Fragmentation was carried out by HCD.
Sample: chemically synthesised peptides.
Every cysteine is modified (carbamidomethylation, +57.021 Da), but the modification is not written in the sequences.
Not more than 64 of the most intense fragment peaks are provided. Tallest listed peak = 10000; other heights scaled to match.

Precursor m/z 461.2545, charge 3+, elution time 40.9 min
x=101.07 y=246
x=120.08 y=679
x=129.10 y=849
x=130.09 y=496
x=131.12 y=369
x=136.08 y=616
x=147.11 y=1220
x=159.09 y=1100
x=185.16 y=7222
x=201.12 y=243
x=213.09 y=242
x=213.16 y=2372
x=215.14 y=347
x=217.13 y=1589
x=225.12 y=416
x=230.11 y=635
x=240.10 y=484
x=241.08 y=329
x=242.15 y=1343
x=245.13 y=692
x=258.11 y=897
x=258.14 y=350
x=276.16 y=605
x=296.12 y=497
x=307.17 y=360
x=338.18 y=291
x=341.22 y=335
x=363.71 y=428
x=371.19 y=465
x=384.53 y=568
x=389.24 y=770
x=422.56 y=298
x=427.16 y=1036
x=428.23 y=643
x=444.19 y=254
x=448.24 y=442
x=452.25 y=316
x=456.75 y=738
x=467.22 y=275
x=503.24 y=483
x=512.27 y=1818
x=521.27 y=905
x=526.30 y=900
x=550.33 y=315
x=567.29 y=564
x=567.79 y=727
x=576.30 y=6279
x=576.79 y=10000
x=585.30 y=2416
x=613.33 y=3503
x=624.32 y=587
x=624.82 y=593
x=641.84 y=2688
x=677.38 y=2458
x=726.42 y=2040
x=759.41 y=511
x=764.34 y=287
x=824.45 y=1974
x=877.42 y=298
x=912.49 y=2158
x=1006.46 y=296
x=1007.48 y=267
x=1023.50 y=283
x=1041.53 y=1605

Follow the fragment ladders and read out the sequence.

Precursor m/z = 461.2545, charge = 3+, neutral mass = 1380.742 Da.

y series, C-terminal residue first, counted from water plus a proton (19.018):
y1 147.11: +128.09 = K
y2 276.16: +129.05 = E
y3 389.24: +113.08 = L/I
y4 526.30: +137.06 = H
y5 613.33: +87.03 = S
y6 726.42: +113.09 = L/I
y7 912.49: +186.07 = W
y8 1041.53: +129.04 = E
From the final y ion to the full peptide (MH+): 340.22 = an unread stretch

b series | from N-terminus | start H+ (1.007):
b2 213.16: +212.15 = perhaps L/I + V (order unknown)
b3 341.22: +128.06 = Q

Result: {212.15}QEWLSHLEK, incomplete where a mass is shown. L = Leu or Ile.

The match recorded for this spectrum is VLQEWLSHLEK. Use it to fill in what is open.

VL weighs 212.152, for the gap of 212.15.
Peptide mass: 1380.740 Da (calculated).

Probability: 99%
Ions assigned:
mz,ion
101.07,immonium Q
129.10,y1-H2O
130.09,y1-NH3
147.11,y1
159.09,immonium W
185.16,a2
201.12,internal LS
213.16,b2
230.11,internal QE-CO
240.10,internal QE-H2O
242.15,internal LQ
258.11,internal QE
258.14,y2-H2O
276.16,y2
307.17,y5²⁺
338.18,internal LSH
341.22,b3
363.71,y6²⁺
371.19,internal LQE
389.24,y3
428.23,y10³⁺
444.19,internal QEW
448.24,y7-NH3²⁺
452.25,b4-H2O
456.75,y7²⁺
467.22,internal SHLE
512.27,y8-H2O²⁺
521.27,y8²⁺
526.30,y4
576.30,y9-H2O²⁺
576.79,y9-NH3²⁺
585.30,y9²⁺
613.33,y5
641.84,y10²⁺
726.42,y6
912.49,y7
1041.53,y8